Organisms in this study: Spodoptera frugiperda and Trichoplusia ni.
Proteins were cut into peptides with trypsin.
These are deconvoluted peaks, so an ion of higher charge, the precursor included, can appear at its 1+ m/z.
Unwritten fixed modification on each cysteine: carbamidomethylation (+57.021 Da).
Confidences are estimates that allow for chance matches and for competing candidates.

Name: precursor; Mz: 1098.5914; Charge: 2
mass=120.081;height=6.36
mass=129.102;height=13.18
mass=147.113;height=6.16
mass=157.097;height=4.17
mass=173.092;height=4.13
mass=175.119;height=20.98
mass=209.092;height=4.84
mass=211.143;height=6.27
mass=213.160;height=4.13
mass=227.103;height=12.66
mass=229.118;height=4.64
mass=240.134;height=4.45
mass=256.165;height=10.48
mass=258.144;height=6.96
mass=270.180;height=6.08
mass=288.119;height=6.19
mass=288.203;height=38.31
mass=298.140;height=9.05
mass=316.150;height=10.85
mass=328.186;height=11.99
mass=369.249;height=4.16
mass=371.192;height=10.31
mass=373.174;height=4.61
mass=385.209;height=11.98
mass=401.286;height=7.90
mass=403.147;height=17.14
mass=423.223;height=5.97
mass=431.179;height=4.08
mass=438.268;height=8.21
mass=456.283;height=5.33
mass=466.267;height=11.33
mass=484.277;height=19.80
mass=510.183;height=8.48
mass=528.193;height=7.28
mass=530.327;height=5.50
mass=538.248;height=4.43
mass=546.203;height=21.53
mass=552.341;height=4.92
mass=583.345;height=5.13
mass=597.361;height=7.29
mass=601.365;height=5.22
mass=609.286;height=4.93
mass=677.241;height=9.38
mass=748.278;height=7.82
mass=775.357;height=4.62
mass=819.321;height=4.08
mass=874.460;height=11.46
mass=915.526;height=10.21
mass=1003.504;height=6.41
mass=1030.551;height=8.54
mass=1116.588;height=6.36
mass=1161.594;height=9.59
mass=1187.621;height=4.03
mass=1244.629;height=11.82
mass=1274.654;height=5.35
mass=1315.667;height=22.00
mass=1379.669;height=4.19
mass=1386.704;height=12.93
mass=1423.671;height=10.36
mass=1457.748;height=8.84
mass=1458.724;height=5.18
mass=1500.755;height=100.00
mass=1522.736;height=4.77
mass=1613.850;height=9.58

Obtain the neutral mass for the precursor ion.
Multiplying (m/z − 1.00728) by 2 gives a neutral mass of 2195.168 Da.

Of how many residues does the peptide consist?
21 amino acid residues.

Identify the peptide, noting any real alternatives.
VGVLDVLPESALEGLTAEDLR, confident

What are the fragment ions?
a2 129.102, b2 157.097, int TA 173.092, y1 175.119, int PE-H2O 209.092, int LP 211.143, int VL 213.160, int PE 227.103, int LD 229.118, b3 256.165, int GVL 270.180, int ESA 288.119, y2 288.203, int VLD 328.186, b4 369.249, int ALEG 371.192, int GVLD 385.209, a5 456.283, b5-H2O 466.267, b5 484.277, b6 583.345, y8 874.460, y9 1003.504, y10 1116.588, y11 1187.621, y12 1274.654, y14 1500.755, y15 1613.850

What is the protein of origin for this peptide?
HECT-type E3 ubiquitin transferase (LOC118262707, A0A9R0CUZ7, Spodoptera frugiperda), residues 2737 to 2757; the same sequence is also encoded elsewhere (other genes: 1).

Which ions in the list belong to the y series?
y1, y2, y8, y9, y10, y11, y12, y14 and y15.

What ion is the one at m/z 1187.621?
At m/z 1187.621 the ion is y11, which denotes the last 11 residues (ALEGLTAEDLR), charge 1+.

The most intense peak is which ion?
m/z 1500.755 = y14; the last 14 residues (PESALEGLTAEDLR), charge 1+.